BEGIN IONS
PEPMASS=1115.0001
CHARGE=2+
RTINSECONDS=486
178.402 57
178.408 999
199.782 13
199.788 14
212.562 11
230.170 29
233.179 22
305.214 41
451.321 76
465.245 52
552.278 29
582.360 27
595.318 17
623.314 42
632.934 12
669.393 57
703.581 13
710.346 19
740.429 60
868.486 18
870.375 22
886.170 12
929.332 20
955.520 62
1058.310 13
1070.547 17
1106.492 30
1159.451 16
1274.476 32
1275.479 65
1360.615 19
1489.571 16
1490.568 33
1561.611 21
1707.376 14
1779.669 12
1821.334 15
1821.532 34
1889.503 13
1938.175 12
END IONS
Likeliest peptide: [+304.2071]-C[+57.0215]SASC[+57.0215]C[+57.0215]EDSQASMK[+304.2071]
Probability correct: 99%
Precursor error: +1.3 ppm
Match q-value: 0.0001
Precursor neutral mass: 2227.986 Da
Residues whose order the peaks leave open: C6-E7
Ions assigned: 451.32 y1, 582.36 y2, 669.39 y3, 740.43 y4, 868.49 y5, 955.52 y6, 1070.55 y7, 465.25 b1, 552.28 b2, 623.31 b3, 710.35 b4, 870.38 b5, 1159.45 b7, 1274.48 b8, 1489.57 b10, 595.32 a3, 1106.49 precursor-NH3++, 305.21 whole tag

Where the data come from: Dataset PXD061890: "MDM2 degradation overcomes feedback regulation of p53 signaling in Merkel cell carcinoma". Sampled organism(s): Homo sapiens. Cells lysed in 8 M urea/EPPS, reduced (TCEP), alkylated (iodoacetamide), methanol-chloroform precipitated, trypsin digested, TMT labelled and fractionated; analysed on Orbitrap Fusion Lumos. Protease: trypsin. The peptide ions were fragmented by HCD; the mass spectrometer was Orbitrap Fusion Lumos.